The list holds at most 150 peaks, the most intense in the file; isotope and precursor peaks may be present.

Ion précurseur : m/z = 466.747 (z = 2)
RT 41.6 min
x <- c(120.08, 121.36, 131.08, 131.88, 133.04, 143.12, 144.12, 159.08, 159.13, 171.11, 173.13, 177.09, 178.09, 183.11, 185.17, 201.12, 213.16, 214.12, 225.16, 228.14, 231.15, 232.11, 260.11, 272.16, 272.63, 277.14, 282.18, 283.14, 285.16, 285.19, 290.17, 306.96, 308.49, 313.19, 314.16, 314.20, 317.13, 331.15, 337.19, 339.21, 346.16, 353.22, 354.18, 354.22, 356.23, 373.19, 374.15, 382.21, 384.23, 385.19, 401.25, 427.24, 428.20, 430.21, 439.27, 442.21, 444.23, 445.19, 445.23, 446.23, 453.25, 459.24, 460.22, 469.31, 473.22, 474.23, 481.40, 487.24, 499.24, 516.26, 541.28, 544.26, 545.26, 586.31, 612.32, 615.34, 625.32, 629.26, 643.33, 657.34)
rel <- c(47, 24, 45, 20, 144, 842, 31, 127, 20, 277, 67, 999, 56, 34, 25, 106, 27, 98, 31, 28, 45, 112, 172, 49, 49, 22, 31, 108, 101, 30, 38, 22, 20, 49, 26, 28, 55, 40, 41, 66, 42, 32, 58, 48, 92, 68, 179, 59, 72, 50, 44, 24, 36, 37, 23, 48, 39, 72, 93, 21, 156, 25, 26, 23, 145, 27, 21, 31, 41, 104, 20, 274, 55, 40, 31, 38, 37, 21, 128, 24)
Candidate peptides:
  AVGGVC[Carbamidomethyl]VLSA (0.99)
Molecular formula: C39H69N11O13S
Calculated mass: 931.4797 Da
Intensity explained: 69%
Bonds covered: 7 of 9
Organism: Trichoplusia ni
Precursor neutral mass: 931.479 Da
Labelled peaks: 177.09 -> y2, 290.17 -> y3, 171.11 -> b2, 228.14 -> b3, 285.16 -> b4, 384.23 -> b5, 544.26 -> b6, 643.33 -> b7, 159.08 -> y2-H2O, 272.16 -> y3-H2O, 625.32 -> b7-H2O, 143.12 -> a2, 356.23 -> a5, 516.26 -> a6, 615.34 -> a7, 173.13 -> internal-LS-CO, 183.11 -> internal-LS-H2O, 185.17 -> internal-VL-CO, 201.12 -> internal-LS, 213.16 -> internal-VL, 214.12 -> internal-VGG, 232.11 -> internal-VC[Carbamidomethyl]-CO, 260.11 -> internal-VC[Carbamidomethyl], 313.19 -> internal-VGGV, 317.13 -> internal-GVC[Carbamidomethyl], 373.19 -> internal-C[Carbamidomethyl]VL, 374.15 -> internal-GGVC[Carbamidomethyl], 460.22 -> internal-C[Carbamidomethyl]VLS, 133.04 -> C(cam) immonium, 144.12 -> a2 isotope, 178.09 -> y2 isotope, 545.26 -> b6 isotope

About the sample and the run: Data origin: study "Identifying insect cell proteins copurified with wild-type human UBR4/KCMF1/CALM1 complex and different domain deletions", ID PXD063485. The biological material was derived from Trichoplusia ni. Human UBR4/KCMF1/CALM1 E4 ubiquitin ligase complexes (wild type and deletions of the KCMF1 ZZ-DZB domain, the UBR4 BS2 domain or the UBR4 UBL domain) were purified from insect cells. LC-MS identified insect proteins that copurify with the complexes, looking for proteins lost on domain deletion. Digests with three proteases were used to map the native N-termini of the copurified proteins. Each run is a combined search result covering several complex variants. The sample: strain: High Five cells; material: purified recombinant human UBR4/KCMF1/CALM1 complex with copurified insect proteins; extract: HisTrap affinity and size-exclusion purification. The protease used was trypsin. The peptide ions were fragmented by HCD; the mass spectrometer was Orbitrap Exploris 480.